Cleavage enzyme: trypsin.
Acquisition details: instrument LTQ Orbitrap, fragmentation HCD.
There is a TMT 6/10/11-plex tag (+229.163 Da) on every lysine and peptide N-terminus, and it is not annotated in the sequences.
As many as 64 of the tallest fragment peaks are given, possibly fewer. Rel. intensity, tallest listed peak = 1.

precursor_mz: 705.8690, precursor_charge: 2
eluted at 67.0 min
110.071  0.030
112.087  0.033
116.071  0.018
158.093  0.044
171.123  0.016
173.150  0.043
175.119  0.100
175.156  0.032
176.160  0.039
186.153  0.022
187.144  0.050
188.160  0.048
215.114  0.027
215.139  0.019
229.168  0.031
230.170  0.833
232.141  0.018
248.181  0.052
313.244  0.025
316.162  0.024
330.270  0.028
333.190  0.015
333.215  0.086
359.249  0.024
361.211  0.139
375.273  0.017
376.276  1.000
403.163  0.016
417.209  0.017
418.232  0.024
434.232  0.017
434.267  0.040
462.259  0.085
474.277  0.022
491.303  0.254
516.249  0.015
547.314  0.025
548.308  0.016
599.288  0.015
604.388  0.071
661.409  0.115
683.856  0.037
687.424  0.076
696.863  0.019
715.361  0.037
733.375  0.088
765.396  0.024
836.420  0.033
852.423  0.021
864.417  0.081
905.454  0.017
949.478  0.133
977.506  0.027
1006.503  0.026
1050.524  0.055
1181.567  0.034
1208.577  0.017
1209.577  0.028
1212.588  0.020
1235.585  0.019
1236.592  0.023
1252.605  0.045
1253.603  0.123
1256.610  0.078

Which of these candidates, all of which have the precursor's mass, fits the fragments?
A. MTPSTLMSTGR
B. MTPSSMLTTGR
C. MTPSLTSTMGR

MTPSSMLTTGR, candidate B.

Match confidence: 0.99
Peak assignments:
mz,ion
112.087,immonium R-17
158.093,y1-17
175.119,y1
215.114,y2-17
230.170,whole tag
232.141,y2
316.162,y3-17
333.190,y3
333.215,a1
361.211,b1
403.163,PSSM internal
417.209,y4-17
434.232,y4
434.267,a2
462.259,b2
516.249,PSSML internal
547.314,y5
696.863,prec-18^2
715.361,b5-18
733.375,b5
765.396,y7
836.420,a6
852.423,y8
864.417,b6
949.478,y9
977.506,b7
1050.524,y10